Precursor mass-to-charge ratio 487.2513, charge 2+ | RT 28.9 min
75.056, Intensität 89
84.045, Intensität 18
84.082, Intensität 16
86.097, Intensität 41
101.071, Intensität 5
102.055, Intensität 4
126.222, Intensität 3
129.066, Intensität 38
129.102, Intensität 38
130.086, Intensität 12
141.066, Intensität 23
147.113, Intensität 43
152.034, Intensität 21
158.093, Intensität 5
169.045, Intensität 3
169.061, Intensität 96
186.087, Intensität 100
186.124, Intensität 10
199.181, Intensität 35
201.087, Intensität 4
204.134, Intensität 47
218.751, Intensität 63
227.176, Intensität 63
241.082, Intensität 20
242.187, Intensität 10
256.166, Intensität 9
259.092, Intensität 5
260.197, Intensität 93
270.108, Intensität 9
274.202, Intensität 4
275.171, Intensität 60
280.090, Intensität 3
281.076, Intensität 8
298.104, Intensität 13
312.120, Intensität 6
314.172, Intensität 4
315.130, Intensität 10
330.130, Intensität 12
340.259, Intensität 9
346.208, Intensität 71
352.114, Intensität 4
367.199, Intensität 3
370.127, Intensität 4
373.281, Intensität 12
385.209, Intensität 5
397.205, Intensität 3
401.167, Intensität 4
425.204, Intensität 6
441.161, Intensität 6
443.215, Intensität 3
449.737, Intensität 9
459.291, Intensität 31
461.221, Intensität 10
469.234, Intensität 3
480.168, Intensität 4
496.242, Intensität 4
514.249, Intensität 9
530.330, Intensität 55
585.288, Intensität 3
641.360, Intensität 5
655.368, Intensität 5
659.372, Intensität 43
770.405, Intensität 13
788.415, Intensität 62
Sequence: GQEEALAAGK
How sure: 0.99
Lower-ranked matches: nothing close
Formula: C40H68N12O16
Precursor neutral mass: 972.488 Da
Assigned peaks: b2 (186.087), b2-NH3 (169.061), y4 (346.208), y8 (788.415), y3 (275.171), y6 (530.330), y2 (204.134), y1 (147.113), y7 (659.372), imm L/I (86.097), int. AG (129.066), y1-H2O (129.102), y5 (459.291), int. EE-H2O (241.082), imm E-H2O (84.045), imm K-NH3 (84.082), y8-H2O (770.405), b3-NH3 (298.104), int. EEA (330.130), y1-NH3 (130.086), b3 (315.130), y2-H2O (186.124), y9-H2O^2 (449.737), int. ALA (256.166), int. EEA-H2O (312.120), imm Q (101.071), y7-H2O (641.360), int. EE (259.092), a2 (158.093), int. EALA (385.209), imm E (102.055), int. EA (201.087), int. EAL (314.172), int. EEAL (443.215)

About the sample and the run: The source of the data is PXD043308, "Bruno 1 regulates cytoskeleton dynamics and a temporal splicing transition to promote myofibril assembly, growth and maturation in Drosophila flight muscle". This one is from Drosophila melanogaster. Experimental condition: material: flight muscle. Digestion was done with trypsin. Fragmentation by HCD; spectra measured on Q Exactive HF.